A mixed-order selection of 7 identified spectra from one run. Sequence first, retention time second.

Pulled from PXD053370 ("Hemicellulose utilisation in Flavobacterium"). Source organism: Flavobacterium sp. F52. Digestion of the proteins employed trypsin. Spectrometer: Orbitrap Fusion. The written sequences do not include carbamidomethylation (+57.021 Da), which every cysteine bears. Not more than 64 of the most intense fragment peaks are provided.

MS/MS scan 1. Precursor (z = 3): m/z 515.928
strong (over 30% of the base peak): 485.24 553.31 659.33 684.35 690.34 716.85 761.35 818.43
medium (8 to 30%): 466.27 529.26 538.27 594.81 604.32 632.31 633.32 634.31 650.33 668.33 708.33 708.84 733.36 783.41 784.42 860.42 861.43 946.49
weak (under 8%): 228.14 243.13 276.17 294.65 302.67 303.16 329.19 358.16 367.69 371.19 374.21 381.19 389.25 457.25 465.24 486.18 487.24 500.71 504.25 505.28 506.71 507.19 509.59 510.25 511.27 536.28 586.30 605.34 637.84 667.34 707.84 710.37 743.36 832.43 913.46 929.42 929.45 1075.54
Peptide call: IDELEQKGEDITR - 99%
Peak annotations:
int(EL) 243.13
y2 276.17
b3 358.16
int(LEQ) 371.19
y3 389.25
y8-NH3++ 465.24
y4-NH3 487.24
parent-NH3+++ 510.25
y9-H2O++ 529.26
y9++ 538.27
y10-NH3++ 586.30
y10++ 594.81
y5 633.32
y11-H2O++ 650.33
y11++ 659.33
y6 690.34
y12-H2O++ 707.84
y12-NH3++ 708.33
y12++ 716.85
y7 818.43
b8 913.46
y8 946.49
y9 1075.54
Another precursor seems to contribute: AREQFEVMSYKR/3 at m/z 515.26, with b2 228.14, y3 466.27, b4 485.24, y4 553.31, b5 632.31, y5 684.35, b6 761.35, y6 783.41, b7 860.42
tR = 19.0 min

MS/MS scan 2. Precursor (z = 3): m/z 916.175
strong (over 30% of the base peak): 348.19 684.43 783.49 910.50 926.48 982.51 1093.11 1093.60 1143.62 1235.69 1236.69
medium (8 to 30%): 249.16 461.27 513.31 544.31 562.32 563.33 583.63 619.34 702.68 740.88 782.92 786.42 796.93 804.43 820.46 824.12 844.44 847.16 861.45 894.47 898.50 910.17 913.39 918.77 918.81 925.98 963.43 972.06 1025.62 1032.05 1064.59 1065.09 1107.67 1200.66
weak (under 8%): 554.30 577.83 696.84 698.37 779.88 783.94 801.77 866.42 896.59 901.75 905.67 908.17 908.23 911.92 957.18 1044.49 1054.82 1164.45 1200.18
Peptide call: YIALTGGQFRPAFGIEELVPVDIIK - 99%
Peak annotations:
a2 249.16
b3 348.19
b4 461.27
y9++ 513.31
b5-H2O 544.31
b10++ 554.30
b5 562.32
y10++ 577.83
b6 619.34
y6 684.43
y7 783.49
b8-H2O 786.42
b15++ 796.93
b8 804.43
y15++ 820.46
y23+++ 824.12
b16++ 861.45
y8 896.59
y16++ 898.50
parent-H2O+++ 910.17
parent-NH3+++ 910.50
b17++ 925.98
y17++ 972.06
b18++ 982.51
y9 1025.62
b19++ 1032.05
y19++ 1064.59
y19++ 13C 1065.09
y20++ 1093.11
y20++ 13C 1093.60
y21++ 1143.62
y22++ 1200.18
y23++ 1235.69
tR = 44.5 min

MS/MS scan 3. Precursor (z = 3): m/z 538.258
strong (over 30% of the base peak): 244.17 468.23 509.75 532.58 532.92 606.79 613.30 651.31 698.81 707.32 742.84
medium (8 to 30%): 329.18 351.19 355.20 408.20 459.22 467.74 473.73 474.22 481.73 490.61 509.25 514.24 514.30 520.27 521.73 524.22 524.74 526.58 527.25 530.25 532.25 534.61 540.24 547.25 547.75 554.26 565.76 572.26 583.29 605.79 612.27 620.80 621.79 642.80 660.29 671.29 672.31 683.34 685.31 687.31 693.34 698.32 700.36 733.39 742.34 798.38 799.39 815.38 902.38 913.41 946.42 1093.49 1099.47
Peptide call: KAEGKGEDFMFEPK - 99%
Peak annotations:
y2 244.17
b3 329.18
y3-H2O 355.20
b8++ 408.20
b9++ 481.73
b5 514.30
y4 520.27
y8++ 521.73
parent-H2O+++ 532.25
parent-NH3+++ 532.58
parent-NH3+++ 13C 532.92
b10++ 547.25
b10++ 13C 547.75
b11-NH3++ 612.27
y11++ 642.80
y5 651.31
b7-NH3 683.34
b12++ 685.31
y12-H2O++ 698.32
y12-NH3++ 698.81
b7 700.36
y12++ 707.32
y13++ 742.84
y6 798.38
b8 815.38
y7 913.41
b10 1093.49
y9 1099.47
tR = 21.4 min

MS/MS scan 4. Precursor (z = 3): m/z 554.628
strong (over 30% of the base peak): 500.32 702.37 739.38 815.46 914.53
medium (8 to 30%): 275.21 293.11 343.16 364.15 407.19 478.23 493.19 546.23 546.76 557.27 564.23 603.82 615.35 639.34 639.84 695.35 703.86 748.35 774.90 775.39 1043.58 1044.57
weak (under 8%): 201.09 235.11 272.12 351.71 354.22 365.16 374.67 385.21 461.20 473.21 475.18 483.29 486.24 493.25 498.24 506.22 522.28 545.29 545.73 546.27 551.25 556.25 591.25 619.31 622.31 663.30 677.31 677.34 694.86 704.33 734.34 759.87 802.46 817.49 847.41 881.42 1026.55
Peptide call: LAAEAYEVLSDPQKK - 99%
Peak annotations:
int(AY) 235.11
int(AAE) 272.12
y2 275.21
int(YE) 293.11
int(AAEA) 343.16
int(EAY) 364.15
b4 385.21
y4-NH3 483.29
int(EAYE) 493.19
y13+++ 493.25
y4 500.32
y9++ 522.28
y10++ 603.82
y5 615.35
b6 619.31
y11++ 639.34
y11++ 13C 639.84
y12-H2O++ 694.86
y12-NH3++ 695.35
y6 702.37
y12++ 703.86
y13++ 739.38
b7 748.35
y14++ 774.90
y14++ 13C 775.39
y7 815.46
b8 847.41
y8 914.53
y9-NH3 1026.55
y9 1043.58
tR = 27.0 min

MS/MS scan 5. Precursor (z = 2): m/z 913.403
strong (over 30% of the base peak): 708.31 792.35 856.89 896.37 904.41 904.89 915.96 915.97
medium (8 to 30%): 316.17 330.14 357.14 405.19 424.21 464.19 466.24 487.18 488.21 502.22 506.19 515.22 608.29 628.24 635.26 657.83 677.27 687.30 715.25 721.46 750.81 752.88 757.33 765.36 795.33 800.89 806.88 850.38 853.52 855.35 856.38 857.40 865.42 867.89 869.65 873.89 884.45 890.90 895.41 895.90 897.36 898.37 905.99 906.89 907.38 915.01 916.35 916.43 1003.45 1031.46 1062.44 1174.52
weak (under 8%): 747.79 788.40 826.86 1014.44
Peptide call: NQSGQHLEHSPFCER - 99%
Peak annotations:
b3 330.14
y3 464.19
b5 515.22
b11++ 608.29
b6-NH3 635.26
y5 708.31
b7 765.36
y13++ 792.35
y6 795.33
y14++ 856.38
parent-H2O++ 904.41
parent-NH3++ 904.89
b9-NH3 1014.44
b9 1031.46
y9 1174.52
tR = 15.0 min

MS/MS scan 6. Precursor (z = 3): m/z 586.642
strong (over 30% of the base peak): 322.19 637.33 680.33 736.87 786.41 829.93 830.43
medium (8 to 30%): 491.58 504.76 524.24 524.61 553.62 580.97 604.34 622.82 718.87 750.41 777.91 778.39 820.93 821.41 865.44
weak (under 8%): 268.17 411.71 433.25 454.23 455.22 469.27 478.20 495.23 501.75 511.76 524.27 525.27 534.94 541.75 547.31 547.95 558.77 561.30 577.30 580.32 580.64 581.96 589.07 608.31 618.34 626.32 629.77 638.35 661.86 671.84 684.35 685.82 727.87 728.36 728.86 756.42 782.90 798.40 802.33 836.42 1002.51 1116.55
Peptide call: VSVLDKNHDLLSDFR - 99%
Peak annotations:
b3-H2O 268.17
y2 322.19
y12+++ 491.58
int(DKNH) 495.23
y8++ 501.75
b9++ 504.76
y4 524.24
y13+++ 524.61
y14+++ 553.62
y9++ 558.77
b10++ 561.30
parent-H2O+++ 580.64
parent-NH3+++ 580.97
y10++ 622.82
y5 637.33
y11++ 680.33
b13++ 718.87
y12-H2O++ 727.87
y12-NH3++ 728.36
y12-NH3++ 13C 728.86
y12++ 736.87
y6 750.41
b7 756.42
y13-NH3++ 777.91
y13++ 786.41
y14-H2O++ 820.93
y14-NH3++ 821.41
y14++ 829.93
y14++ 13C 830.43
y7 865.44
y9 1116.55
tR = 32.6 min

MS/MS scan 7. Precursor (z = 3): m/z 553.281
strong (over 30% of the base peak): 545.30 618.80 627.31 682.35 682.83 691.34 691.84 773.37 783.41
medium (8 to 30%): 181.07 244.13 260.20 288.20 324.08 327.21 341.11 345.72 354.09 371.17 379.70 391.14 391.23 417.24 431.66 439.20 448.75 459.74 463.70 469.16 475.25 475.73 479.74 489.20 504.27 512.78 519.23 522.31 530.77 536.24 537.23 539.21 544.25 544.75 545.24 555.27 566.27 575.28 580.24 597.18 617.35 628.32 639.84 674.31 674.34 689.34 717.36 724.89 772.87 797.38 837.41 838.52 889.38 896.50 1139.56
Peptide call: LYQNDQITHQELR - 99%
Peak annotations:
y2 288.20
y3 417.24
y7++ 448.75
y8-NH3++ 504.27
y8++ 512.78
y4 545.30
y10-NH3++ 618.80
y10++ 627.31
y5 682.35
y11-NH3++ 682.83
y11++ 691.34
y11++ 13C 691.84
y12++ 772.87
y12++ 13C 773.37
y6 783.41
y7 896.50
y9 1139.56
tR = 18.6 min